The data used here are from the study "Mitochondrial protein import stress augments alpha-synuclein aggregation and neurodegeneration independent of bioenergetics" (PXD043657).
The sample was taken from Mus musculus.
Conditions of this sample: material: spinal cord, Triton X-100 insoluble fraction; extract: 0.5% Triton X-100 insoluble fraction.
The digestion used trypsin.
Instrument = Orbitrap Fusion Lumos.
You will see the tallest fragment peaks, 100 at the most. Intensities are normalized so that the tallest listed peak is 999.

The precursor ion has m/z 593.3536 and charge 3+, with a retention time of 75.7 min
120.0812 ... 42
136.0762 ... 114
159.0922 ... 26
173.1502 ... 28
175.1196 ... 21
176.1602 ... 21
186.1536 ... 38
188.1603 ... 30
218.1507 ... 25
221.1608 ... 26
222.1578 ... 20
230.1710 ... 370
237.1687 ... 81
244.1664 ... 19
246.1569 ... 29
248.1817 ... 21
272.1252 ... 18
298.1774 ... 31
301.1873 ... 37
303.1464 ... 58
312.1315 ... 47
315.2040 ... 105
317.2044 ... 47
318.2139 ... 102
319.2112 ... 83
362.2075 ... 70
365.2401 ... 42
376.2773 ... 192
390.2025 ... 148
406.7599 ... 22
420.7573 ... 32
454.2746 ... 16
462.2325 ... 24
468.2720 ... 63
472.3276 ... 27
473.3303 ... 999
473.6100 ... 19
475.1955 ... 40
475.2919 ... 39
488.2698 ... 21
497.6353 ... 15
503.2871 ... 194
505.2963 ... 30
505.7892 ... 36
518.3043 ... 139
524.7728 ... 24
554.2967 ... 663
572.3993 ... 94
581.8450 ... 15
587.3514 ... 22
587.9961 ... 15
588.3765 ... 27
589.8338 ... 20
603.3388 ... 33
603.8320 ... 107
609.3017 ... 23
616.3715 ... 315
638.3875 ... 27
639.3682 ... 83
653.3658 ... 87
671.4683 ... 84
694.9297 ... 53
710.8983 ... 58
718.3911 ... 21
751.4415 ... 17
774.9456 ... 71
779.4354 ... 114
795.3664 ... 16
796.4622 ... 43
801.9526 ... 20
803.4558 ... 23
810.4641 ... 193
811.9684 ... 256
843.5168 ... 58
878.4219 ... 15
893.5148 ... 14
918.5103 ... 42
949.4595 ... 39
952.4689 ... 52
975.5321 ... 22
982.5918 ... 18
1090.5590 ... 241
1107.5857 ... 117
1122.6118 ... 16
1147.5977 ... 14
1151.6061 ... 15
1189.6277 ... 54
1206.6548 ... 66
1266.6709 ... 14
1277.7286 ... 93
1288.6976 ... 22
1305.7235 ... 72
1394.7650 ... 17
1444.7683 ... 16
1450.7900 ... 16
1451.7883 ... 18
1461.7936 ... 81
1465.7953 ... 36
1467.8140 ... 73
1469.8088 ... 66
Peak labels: y1+ +K[TMT6plex] (376.28) | y2+ +P (473.33) | y2++ (237.17) | y3+ +V (572.40) | y4+ +V (671.47) | y6+ +GD (843.52) | y8++ +YR (581.85) | y9++ +L (638.39) | y10++ +L (694.93) | b1+ +[TMT6plex]-C[Carbamidomethyl] (390.20) | b2+ +L (503.29) | b3+ +L (616.37) | b4+ +Y (779.44) | b5++ +R (468.27) | b7+ +GD (1107.59) | b7++ (554.30) | b8+ +V (1206.65) | b8++ (603.83) | b9+ +V (1305.72) | b9++ (653.37) | y7-NH3+ (982.59) | b5-NH3+ (918.51) | b6-NH3+ (975.53) | b6-NH3++ (488.27) | b7-NH3+ (1090.56) | b8-NH3+ (1189.63) | b9-NH3+ (1288.70) | a1+ (362.21) | a2+ (475.29) | a3+ (588.38) | a4+ (751.44) | a9+ (1277.73) | precursor-H2O+++ (587.35) | internal GDV (272.13) | Imm-Y (136.08) | intact tag (230.17)
Ranked matches:
  [TMT6plex]-C[Carbamidomethyl]LLYRGDVVPK[TMT6plex] (firm)
PTMs: a TMT 6/10/11-plex tag on the N-terminus, carbamidomethylation on C1 and a TMT 6/10/11-plex tag on K11 | Mass error: +3.6 ppm | Backbone bonds with an ion: 9 of 10 | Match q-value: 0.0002 | Measured neutral mass: 1777.039 Da | Residues whose order the peaks leave open: G6-D7